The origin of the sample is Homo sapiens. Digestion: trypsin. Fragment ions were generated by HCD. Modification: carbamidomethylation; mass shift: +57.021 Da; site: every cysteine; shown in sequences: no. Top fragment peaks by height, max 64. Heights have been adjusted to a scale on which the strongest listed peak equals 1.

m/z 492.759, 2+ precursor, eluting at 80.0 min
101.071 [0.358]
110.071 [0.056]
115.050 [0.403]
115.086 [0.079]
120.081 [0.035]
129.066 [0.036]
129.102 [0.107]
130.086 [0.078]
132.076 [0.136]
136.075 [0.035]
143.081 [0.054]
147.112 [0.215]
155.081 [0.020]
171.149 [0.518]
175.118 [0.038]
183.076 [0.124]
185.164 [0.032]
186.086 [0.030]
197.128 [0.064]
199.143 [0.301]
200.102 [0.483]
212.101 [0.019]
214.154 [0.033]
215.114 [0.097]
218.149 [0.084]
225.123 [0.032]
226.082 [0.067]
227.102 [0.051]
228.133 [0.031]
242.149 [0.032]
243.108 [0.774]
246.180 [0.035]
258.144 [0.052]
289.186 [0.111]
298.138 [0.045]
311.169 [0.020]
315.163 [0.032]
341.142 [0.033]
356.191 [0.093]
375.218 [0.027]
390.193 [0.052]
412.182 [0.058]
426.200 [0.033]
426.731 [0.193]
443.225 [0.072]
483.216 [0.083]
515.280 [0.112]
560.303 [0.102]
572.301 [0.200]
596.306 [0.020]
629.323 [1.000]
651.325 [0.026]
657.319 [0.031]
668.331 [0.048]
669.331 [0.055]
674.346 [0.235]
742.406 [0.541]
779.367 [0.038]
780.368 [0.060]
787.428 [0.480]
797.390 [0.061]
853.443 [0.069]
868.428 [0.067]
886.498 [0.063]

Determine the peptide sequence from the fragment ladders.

Precursor at m/z 492.759 and 2+, hence neutral mass 983.503 Da.

y series, read from the C-terminus, starting from water plus a proton (19.018):
y1 147.112: +128.094 = K
y2 218.149: +71.037 = A
y3 289.186: +71.037 = A
y5 515.280: +226.094 = a mass that would fit E + P
y6 572.301: +57.021 = G
y7 629.323: +57.022 = G
y8 742.406: +113.083 = L/I
MH+ - last y ion: 242.10 = a mass that would fit N + Q

b ladder as read from the N-terminus, with a proton (1.007) as the base:
b? 115.050: +114.043 = possibly N, or G + G
b? 243.108: +128.058 = Q
b? 356.191: +113.083 = L/I

Reading, N- to C-terminus: [gap 114.043]QLGG[gap 226.094]AAK (unresolved stretches are given as masses). Each L may be isoleucine.

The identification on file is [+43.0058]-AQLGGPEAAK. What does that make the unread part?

The gap of 114.043 is [+43.0058]-A, calculated 114.043.
The gap of 226.094 is PE, calculated 226.095.
Calculated mass 983.504 Da; observed 983.503 Da.

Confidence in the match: almost certain
Fragment assignments:
629.323	y7
243.108	b2
742.406	y8
115.050	b1
101.071	Q immonium
147.112	y1
572.301	y6
426.731	y9-H2O++
515.280	y5
289.186	y3
129.102	y1-H2O
215.114	a2
356.191	b3
218.149	y2
115.086	internal AA-CO
130.086	y1-NH3
853.443	y9-NH3
226.082	b2-NH3
143.081	internal AA
258.144	y5++
227.102	internal PE
298.138	internal PEA
214.154	internal QL-CO
341.142	internal GGPE
242.149	internal QL
315.163	y7++
228.133	internal LGG
155.081	internal GP
212.101	internal GGP